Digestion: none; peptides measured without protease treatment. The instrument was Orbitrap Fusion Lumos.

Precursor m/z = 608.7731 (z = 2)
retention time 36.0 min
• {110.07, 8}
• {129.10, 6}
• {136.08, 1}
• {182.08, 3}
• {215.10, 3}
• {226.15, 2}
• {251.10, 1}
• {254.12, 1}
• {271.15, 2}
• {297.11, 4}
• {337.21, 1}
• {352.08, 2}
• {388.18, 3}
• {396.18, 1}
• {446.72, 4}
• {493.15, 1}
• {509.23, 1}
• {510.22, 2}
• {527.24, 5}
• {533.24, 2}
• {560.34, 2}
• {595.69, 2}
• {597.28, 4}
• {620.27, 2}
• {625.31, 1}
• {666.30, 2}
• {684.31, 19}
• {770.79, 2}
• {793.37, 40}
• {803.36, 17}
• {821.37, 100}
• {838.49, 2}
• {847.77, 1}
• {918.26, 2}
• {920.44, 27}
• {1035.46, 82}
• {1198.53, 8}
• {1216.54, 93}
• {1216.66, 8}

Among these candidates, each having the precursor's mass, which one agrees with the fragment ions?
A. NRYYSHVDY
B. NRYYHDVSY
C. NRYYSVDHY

A, namely NRYYSHVDY.

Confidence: very strong, 99%
Peaks accounted for: imm(H) at 110.07; imm(Y) at 136.08; y1 at 182.08; internal VD at 215.10; internal YS at 251.10; b2-NH3 at 254.12; b2 at 271.15; y2 at 297.11; y3 at 396.18; b8-H2O^2+ at 509.23; y4 at 533.24; b4 at 597.28; y5 at 620.27; b5-H2O at 666.30; b5 at 684.31; a6 at 793.37; b6-H2O at 803.36; b6 at 821.37; b7 at 920.44; b8 at 1035.46; p at 1216.54